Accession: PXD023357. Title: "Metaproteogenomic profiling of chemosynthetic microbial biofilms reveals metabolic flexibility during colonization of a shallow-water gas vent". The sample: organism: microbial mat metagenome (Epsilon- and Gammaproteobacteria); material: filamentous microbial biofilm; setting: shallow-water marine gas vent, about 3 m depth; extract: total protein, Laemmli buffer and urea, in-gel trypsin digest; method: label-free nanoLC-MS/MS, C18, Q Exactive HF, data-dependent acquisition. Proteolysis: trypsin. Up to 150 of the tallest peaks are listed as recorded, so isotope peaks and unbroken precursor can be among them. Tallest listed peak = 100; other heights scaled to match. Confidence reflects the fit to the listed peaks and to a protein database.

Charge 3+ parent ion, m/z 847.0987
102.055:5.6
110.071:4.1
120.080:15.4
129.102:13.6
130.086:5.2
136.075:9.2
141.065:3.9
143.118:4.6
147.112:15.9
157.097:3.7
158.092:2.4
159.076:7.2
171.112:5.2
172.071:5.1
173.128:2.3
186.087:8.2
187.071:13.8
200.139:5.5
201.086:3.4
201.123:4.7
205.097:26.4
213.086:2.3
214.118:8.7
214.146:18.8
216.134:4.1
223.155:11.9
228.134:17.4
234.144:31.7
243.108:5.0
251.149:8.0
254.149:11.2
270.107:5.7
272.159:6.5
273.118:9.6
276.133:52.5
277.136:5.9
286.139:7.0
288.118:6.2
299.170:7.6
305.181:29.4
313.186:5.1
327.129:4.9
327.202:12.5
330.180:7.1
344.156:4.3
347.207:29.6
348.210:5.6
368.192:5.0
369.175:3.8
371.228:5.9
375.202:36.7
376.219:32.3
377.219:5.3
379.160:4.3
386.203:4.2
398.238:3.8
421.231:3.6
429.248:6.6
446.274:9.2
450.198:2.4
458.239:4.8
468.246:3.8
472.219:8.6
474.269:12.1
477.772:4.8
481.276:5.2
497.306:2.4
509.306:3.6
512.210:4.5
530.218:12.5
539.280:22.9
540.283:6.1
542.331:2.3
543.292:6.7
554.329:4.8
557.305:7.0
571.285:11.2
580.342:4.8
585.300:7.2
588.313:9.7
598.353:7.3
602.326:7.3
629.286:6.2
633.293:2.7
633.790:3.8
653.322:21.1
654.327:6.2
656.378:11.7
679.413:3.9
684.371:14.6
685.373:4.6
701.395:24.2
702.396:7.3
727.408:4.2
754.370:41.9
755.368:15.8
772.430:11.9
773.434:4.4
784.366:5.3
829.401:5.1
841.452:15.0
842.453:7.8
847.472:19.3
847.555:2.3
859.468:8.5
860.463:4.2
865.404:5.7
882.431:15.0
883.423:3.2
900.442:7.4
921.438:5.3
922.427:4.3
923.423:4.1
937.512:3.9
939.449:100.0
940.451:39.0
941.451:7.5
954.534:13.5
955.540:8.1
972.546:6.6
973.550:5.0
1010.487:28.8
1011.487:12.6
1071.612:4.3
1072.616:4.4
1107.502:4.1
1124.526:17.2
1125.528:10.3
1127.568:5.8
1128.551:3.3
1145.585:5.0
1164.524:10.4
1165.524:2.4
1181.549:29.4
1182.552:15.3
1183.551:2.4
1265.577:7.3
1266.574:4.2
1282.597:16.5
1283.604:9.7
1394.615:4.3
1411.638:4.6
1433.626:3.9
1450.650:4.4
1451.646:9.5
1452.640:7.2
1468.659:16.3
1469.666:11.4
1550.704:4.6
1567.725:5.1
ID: FGAVVNIASIVGETGNAGQTNYAASK [confident, 99%]
Modified residues: none; Elemental formula: C110H175N31O38; Calculated mass: 2538.2714 Da; Bonds covered: 24 of 25; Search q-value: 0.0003; Neutral mass: 2538.274 Da; Stretches of unproven order: F1-G2
Ions assigned: 147.112 (y1); 234.144 (y2); 305.181 (y3); 376.219 (y4); 539.280 (y5); 653.322 (y6); 754.370 (y7); 882.431 (y8); 939.449 (y9); 1010.487 (y10); 1124.526 (y11); 1181.549 (y12); 1282.597 (y13); 1411.638 (y14); 1468.659 (y15); 1567.725 (y16); 784.366 (y16++); 205.097 (b2); 276.133 (b3); 375.202 (b4); 474.269 (b5); 588.313 (b6); 701.395 (b7); 772.430 (b8); 859.468 (b9); 972.546 (b10); 1071.612 (b11); 129.102 (y1-H2O); 130.086 (y1-NH3); 216.134 (y2-H2O); 369.175 (y7-NH3++); 865.404 (y8-NH3); 921.438 (y9-H2O); 922.427 (y9-NH3); 1107.502 (y11-NH3); 1164.524 (y12-NH3); 1265.577 (y13-NH3); 633.293 (y13-NH3++); 1394.615 (y14-NH3); 1450.650 (y15-H2O); 1451.646 (y15-NH3); 1550.704 (y16-NH3); 571.285 (b6-NH3); 684.371 (b7-NH3); 841.452 (b9-H2O); 954.534 (b10-H2O); 347.207 (a4); 446.274 (a5); 141.065 (internal-AS-H2O); 143.118 (internal-AV-CO); 157.097 (internal-VG); 158.092 (internal-NA-CO); 159.076 (internal-AS); 171.112 (internal-AV); 172.071 (internal-GN); 173.128 (internal-SI-CO); 186.087 (internal-NA); 187.071 (internal-GE); 200.139 (internal-NI-CO); 201.123 (internal-SI); 214.118 (internal-VN); 228.134 (internal-NI); 243.108 (internal-GNA); 254.149 (internal-IAS-H2O); 270.107 (internal-GET-H2O); 272.159 (internal-IAS); 273.118 (internal-TGN); 286.139 (internal-VGE); 288.118 (internal-GET); 299.170 (internal-NIA); 313.186 (internal-VVN); 327.202 (internal-VNI); 344.156 (internal-QTN); 371.228 (internal-ASIV); 379.160 (internal-TNY); 386.203 (internal-NIAS); 398.238 (internal-VNIA); 450.198 (internal-TNYA); 102.055 (immonium E); 120.080 (immonium F); 136.075 (immonium Y); 277.136 (b3 13C); 348.210 (a4 13C); 377.219 (y4 13C); 540.283 (y5 13C); 633.790 (y13-NH3++ 13C); 654.327 (y6 13C); 685.373 (b7-NH3 13C); 702.396 (b7 13C); 755.368 (y7 13C); 773.434 (b8 13C); 842.453 (b9-H2O 13C); 860.463 (b9 13C); 923.423 (y9-NH3 13C); 940.451 (y9 13C); 941.451 (y9 13C2); 955.540 (b10-H2O 13C); 973.550 (b10 13C); 1011.487 (y10 13C); 1072.616 (b11 13C); 1125.528 (y11 13C); 1165.524 (y12-NH3 13C); 1182.552 (y12 13C); 1183.551 (y12 13C2); 1266.574 (y13-NH3 13C); 1283.604 (y13 13C); 1452.640 (y15-NH3 13C); 1469.666 (y15 13C)